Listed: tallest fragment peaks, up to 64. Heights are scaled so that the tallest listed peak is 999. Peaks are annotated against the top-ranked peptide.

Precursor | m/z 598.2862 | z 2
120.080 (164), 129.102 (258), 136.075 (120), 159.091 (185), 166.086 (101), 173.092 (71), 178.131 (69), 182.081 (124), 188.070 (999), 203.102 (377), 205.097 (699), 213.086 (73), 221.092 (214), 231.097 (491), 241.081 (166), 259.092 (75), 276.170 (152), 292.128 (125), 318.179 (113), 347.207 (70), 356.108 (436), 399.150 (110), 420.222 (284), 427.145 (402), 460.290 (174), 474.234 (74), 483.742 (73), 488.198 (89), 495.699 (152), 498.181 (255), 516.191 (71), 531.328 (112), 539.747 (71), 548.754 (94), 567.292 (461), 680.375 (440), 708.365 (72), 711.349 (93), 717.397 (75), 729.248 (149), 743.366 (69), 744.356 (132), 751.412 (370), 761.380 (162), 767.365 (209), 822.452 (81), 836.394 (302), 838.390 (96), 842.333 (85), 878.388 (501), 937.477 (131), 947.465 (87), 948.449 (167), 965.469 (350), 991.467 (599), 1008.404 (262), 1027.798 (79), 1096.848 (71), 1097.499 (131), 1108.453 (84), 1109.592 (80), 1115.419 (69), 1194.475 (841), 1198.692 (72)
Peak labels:
205.097	y1 +W
318.179	y2 +L
708.365	y5 +KDF
965.469	y7 +QE
231.097	b2 +TE
488.198	b4 +QE
878.388	b7 +KDF
991.467	b8 +L
947.465	y7-H2O
948.449	y7-NH3
474.234	y7-H2O++
213.086	b2-H2O
203.102	a2
120.080	imm(F)
159.091	imm(W)
Rank 1: TEQEKDFLW
Estimated confidence: 98%
Close rivals: none close
PTMs: none | Theoretical neutral mass: 1194.5557 Da | Explained intensity: 30% | Backbone bonds with an ion: 4 of 8 | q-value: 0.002 | From protein: Phosphatidylinositol 4,5-bisphosphate 3-kinase catalytic subunit alpha isoform (PIK3CA, P42336) | Species: Homo sapiens | Measured neutral mass: 1194.558 Da | Residues the ladder does not order: T1-E2, Q3-E4, K5-F7

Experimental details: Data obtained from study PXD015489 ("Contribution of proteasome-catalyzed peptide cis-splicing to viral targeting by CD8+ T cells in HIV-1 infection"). The specimen is from Homo sapiens. The study asks whether proteasome-catalyzed peptide cis-splicing generates HLA class I-bound HIV-1 epitopes on infected cells. HLA-I peptides were immunoprecipitated from HIV-1-infected and uninfected human cell lines (C8166 T cells and CD4.221 single HLA allele transfectants) and sequenced de novo by LC-MS/MS to find spliced viral peptides. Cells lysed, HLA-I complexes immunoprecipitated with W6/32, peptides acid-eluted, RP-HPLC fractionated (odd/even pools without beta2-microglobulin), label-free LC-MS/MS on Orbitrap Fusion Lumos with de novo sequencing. Recorded for this sample: strain: C8166; material: T cell line cells; treatment: HIV-1 IIIB infection; extract: HLA class I-bound peptides (W6/32 immunoprecipitation). A protease was not used on the sample before the peptides were measured. For these measurements the instrument was Orbitrap Fusion Lumos.